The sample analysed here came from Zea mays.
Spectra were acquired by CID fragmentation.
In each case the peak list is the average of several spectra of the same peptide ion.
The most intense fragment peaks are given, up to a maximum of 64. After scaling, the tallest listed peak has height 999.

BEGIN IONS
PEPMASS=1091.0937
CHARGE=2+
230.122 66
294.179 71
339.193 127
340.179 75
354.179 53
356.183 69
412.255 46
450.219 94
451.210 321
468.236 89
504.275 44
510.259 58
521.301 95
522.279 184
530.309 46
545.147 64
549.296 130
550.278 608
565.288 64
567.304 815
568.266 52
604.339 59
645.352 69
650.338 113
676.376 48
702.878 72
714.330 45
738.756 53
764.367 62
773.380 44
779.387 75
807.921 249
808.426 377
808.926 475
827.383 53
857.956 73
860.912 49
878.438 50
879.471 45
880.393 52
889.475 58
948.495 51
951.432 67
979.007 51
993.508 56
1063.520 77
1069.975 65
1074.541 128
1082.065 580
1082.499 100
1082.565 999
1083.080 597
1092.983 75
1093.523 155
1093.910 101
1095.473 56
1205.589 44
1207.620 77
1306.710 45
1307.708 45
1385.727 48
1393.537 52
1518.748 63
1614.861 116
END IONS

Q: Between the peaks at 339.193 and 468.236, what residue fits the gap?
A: Gap of 129.043 observed, consistent with residue mass 129.043 for glutamate (E).

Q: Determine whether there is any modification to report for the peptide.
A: No.

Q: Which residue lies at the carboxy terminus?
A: The residue is lysine (K).

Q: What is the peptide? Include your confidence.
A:
  QPIEVPPNVTLTLEEQFVK [secure]

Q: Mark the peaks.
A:
521.301: y4+
650.338: y5+
779.387: y6+
993.508: y8+
1207.620: y10+
604.339: y10++
1306.710: y11+
1614.861: y14+
807.921: y14++
339.193: b3+
468.236: b4+
567.304: b5+
504.275: y4-NH3+
645.352: y11-NH3++
450.219: b4-H2O+
451.210: b4-NH3+
549.296: b5-H2O+
550.278: b5-NH3+
1385.727: b13-NH3+
1082.065: precursor-H2O++
1082.565: precursor-NH3++
294.179: VPP internal
340.179: PIE internal
808.426: y14++ M+1
808.926: y14++ M+2
1083.080: precursor-NH3++ M+1
1307.708: y11+ M+1

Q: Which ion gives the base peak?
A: What appears at m/z 1082.565 is precursor-NH3++, namely the whole peptide after loss of ammonia.

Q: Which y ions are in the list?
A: y4, y5, y6, y8, y10, y11 and y14.

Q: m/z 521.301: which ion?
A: The signal at m/z 521.301 corresponds to y4+, namely the last 4 residues (QFVK), charge 1+.

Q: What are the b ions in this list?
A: b3, b4 and b5.